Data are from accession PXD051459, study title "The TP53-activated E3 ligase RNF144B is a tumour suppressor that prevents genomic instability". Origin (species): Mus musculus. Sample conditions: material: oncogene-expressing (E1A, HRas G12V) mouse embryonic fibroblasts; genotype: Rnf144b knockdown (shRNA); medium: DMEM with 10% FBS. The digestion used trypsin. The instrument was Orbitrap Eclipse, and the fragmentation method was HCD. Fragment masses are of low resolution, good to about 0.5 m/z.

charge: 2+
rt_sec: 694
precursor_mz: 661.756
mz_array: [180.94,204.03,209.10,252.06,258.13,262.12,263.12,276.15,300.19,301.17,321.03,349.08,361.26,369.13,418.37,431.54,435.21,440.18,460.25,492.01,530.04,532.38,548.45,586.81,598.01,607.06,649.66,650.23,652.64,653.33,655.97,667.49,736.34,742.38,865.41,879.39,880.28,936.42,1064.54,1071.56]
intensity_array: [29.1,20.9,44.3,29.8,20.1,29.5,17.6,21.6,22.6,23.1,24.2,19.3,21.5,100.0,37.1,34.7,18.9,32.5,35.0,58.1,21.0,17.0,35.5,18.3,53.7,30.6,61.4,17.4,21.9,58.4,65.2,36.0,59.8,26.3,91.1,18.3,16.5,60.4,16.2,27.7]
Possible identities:
1) EPC(cam)AEEDSEEK (very strong)
Chemical formula: C51H79N13O26S
Species: Mus musculus
Stretches of unproven order: E1-C3, E6-E9, E10-K11
Marked peaks: 276.15 -> y2 +EK, 736.34 -> y6, 865.41 -> y7 +E, 936.42 -> y8 +A, 258.13 -> y2-H2O, 209.10 -> b2-H2O, 369.13 -> b3-H2O, 440.18 -> b4-H2O, 652.64 -> precursor-H2O++